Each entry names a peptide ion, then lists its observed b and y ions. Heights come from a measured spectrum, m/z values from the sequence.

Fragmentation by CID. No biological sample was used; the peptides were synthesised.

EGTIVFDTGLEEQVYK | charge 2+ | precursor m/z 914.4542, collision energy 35
- 288.119,20 b3
- 310.176,80 y2
- 401.203,40 b4
- 409.245,60 y3
- 483.251,70 y8^2+
- 500.271,110 b5
- 533.774,10 y9^2+
- 537.303,90 y4
- 647.340,50 b6
- 664.822,20 y11^2+
- 666.346,160 y5
- 714.356,40 y12^2+
- 762.367,100 b7
- 770.898,40 y13^2+
- 795.388,230 y6
- 821.422,10 y14^2+
- 863.415,60 b8
- 908.472,20 y7
- 920.436,10 b9
- 965.494,380 y8
- 1033.520,50 b10
- 1066.542,320 y9
- 1162.563,50 b11
- 1181.568,520 y10
- 1291.605,40 b12
- 1328.637,1000 y11
- 1419.664,40 b13
- 1427.705,320 y12
- 1518.732,60 b14
- 1540.789,20 y13
- 1681.796,40 b15

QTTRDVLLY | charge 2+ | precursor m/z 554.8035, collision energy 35
- 182.081,140 y1
- 295.165,300 y2
- 351.182,20 b6^2+
- 408.249,380 y3
- 464.267,1000 b8^2+
- 487.262,20 b4
- 507.318,40 y4
- 602.289,20 b5
- 701.358,120 b6
- 814.442,610 b7
- 879.493,40 y7
- 927.526,280 b8

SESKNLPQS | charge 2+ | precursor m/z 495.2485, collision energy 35
- 217.082,171 b2
- 234.108,39 y2
- 304.114,26 b3
- 331.161,579 y3
- 343.695,13 y6^2+
- 378.698,39 b7^2+
- 387.211,92 y7^2+
- 432.209,79 b4
- 442.727,1000 b8^2+
- 444.245,105 y4
- 451.733,132 y8^2+
- 546.252,39 b5
- 558.288,39 y5
- 659.336,605 b6
- 686.383,39 y6
- 756.389,211 b7
- 773.415,368 y7
- 884.447,53 b8